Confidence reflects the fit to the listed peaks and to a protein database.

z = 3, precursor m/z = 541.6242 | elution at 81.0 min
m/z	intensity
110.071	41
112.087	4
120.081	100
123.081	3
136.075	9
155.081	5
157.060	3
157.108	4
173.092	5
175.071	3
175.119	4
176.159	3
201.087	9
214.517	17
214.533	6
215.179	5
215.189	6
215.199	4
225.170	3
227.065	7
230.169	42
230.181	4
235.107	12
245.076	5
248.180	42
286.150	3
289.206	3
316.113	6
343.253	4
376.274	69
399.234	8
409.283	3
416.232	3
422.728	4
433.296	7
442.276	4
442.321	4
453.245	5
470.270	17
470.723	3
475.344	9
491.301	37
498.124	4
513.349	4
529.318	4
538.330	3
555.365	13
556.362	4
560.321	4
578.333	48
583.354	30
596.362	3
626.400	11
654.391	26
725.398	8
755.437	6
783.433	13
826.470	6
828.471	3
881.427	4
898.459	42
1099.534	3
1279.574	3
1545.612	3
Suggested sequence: RIEALAEDFSDK[+229.1629] [99%]
Modified residues: a TMT 6/10/11-plex tag on K12
Elemental formula: C68[13C]4H116N17[15N]O24
Precursor mass error: -0.4 ppm
Matched intensity: 67%
Backbone bonds with an ion: 9 of 11
Observed mass: 1621.851 Da
Residues the ladder does not order: R1-E3
Peak identities:
  112.09 immonium R-NH3
  120.08 immonium F
  173.09 internal EA-CO
  201.09 internal EA
  227.07 internal ED-H2O
  230.17 whole tag
  235.11 internal FS
  245.08 internal ED
  316.11 internal AED
  376.27 y_1
  399.23 b_3
  442.28 a_4
  453.25 b_4-NH3
  470.27 b_4
  491.30 y_2
  560.32 y_3-H2O
  578.33 y_3
  583.35 b_5
  626.40 a_6
  654.39 b_6
  725.40 y_4
  755.44 a_7
  783.43 b_7
  881.43 b_8-NH3
  898.46 b_8

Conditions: Protein digestion was performed with trypsin.